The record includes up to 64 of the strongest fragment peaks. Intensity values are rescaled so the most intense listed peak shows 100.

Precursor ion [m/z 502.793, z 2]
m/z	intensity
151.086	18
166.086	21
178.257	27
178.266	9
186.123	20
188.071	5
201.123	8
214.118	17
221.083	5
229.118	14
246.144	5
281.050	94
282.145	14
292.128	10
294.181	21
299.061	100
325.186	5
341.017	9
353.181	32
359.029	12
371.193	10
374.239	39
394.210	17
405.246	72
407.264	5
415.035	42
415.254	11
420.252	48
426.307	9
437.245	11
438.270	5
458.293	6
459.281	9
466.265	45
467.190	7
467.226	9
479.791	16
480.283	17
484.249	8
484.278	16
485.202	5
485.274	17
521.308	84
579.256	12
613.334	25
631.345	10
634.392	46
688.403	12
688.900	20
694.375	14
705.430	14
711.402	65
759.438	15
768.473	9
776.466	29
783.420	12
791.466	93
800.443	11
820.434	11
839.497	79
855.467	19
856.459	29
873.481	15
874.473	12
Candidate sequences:
#1 EVAALFKNL [high]
PTMs: none; Elemental formula: C47H77N11O13; Calculated monoisotopic mass: 1003.5702 Da; Share of listed intensity explained: 33%; Bond coverage: 8 of 8; Protein match: Arf-GAP with SH3 domain, ANK repeat and PH domain-containing protein 3 (ASAP3, Q8TDY4); Position in protein: 108-116
Peak labels:
246.14,y2
374.24,y3
521.31,y4
634.39,y5
705.43,y6
776.47,y7
438.27,y8++
229.12,b2
371.19,b4
484.28,b5
631.35,b6
759.44,b7
873.48,b8
437.25,b8++
688.40,y6-NH3
282.15,b3-H2O
353.18,b4-H2O
466.27,b5-H2O
613.33,b6-H2O
855.47,b8-H2O
856.46,b8-NH3
201.12,a2

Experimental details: organism=Homo sapiens. Recorded for this sample: material: brain tumor tissue; clinical group: medulloblastoma; extract: HLA class I immunoprecipitation (W6/32). Protease: none. Setup: Orbitrap Fusion Lumos, CID.